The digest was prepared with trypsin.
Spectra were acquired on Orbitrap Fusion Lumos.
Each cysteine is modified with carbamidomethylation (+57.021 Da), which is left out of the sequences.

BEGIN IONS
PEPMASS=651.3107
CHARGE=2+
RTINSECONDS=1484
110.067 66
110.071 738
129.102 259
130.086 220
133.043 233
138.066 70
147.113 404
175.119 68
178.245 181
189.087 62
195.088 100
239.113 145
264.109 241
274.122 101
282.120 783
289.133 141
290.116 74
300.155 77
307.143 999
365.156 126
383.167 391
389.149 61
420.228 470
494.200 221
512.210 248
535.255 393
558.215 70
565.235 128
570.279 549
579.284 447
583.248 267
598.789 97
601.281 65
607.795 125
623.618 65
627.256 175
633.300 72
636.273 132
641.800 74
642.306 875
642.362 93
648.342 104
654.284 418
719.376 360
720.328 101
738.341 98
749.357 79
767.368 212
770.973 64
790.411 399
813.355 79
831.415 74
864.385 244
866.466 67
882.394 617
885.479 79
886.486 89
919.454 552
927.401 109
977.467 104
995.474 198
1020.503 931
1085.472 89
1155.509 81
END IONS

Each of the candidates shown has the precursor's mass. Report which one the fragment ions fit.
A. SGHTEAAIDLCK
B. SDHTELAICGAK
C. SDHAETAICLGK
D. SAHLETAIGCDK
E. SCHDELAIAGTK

A, which is SGHTEAAIDLCK. b and y ions matched: 20 for A, 3 for B, 3 for C, 3 for D and 3 for E.

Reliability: very strong
Ion assignments:
m/z 110.071: Imm-H
m/z 129.102: y1-18
m/z 130.086: y1-17
m/z 133.043: Imm-C(cam)
m/z 147.113: y1
m/z 195.088: int GH
m/z 239.113: int HT
m/z 264.109: b3-18
m/z 274.122: int LC
m/z 282.120: b3
m/z 289.133: y2-18
m/z 290.116: y2-17
m/z 300.155: int AID
m/z 307.143: y2
m/z 365.156: b4-18
m/z 383.167: b4
m/z 389.149: int DLC
m/z 420.228: y3
m/z 494.200: b5-18
m/z 512.210: b5
m/z 535.255: y4
m/z 565.235: b6-18
m/z 570.279: y10-18^2+
m/z 579.284: y10^2+
m/z 583.248: b6
m/z 598.789: y11-18^2+
m/z 607.795: y11^2+
m/z 636.273: b7-18
m/z 642.306: precursor-18^2+
m/z 648.342: y5
m/z 654.284: b7
m/z 719.376: y6
m/z 749.357: b8-18
m/z 767.368: b8
m/z 790.411: y7
m/z 864.385: b9-18
m/z 882.394: b9
m/z 919.454: y8
m/z 977.467: b10-18
m/z 995.474: b10
m/z 1020.503: y9
m/z 1155.509: b11